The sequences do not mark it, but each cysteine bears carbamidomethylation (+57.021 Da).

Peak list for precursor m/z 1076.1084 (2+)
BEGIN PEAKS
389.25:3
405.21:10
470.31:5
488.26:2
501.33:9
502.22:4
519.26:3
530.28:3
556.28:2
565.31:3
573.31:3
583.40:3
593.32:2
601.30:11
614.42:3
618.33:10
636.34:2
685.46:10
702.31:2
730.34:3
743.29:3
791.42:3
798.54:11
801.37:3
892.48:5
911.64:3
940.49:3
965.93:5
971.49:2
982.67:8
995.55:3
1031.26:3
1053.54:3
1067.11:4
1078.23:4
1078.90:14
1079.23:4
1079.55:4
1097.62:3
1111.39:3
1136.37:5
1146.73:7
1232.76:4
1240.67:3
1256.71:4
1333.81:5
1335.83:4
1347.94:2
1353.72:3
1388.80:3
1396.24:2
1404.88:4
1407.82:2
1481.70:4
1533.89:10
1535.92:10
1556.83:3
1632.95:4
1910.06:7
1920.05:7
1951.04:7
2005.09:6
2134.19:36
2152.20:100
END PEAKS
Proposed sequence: QLYNVEATSYALLALLQLK
Estimated probability: 99%
Modified residues: none | Chemical formula: C100H163N23O29 | Precursor mass error: +1.6 ppm | Share of listed intensity explained: 30% | Bonds covered: 13 of 18 | Protein match: Complement C3 (C3, P01024) | Residues: 1226-1244 | Order taken from the database: Q1-L2, E6-A7, S9-Y10, L16-L18
Annotated peaks: 405.21 (b3); 501.33 (y4); 502.22 (b4-NH3); 519.26 (b4); 601.30 (b5-NH3); 614.42 (y5); 618.33 (b5); 685.46 (y6); 730.34 (b6-NH3); 798.54 (y7); 801.37 (b7-NH3); 911.64 (y8); 982.67 (y9); 1067.11 (p-H2O++); 1232.76 (y11); 1333.81 (y12); 1533.89 (y14); 1632.95 (y15); 1910.06 (y17); 2005.09 (b18)

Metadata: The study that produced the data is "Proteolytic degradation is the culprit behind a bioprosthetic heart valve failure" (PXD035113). The sample under study is from Homo sapiens. The digestion used trypsin. Instrument of acquisition: maXis.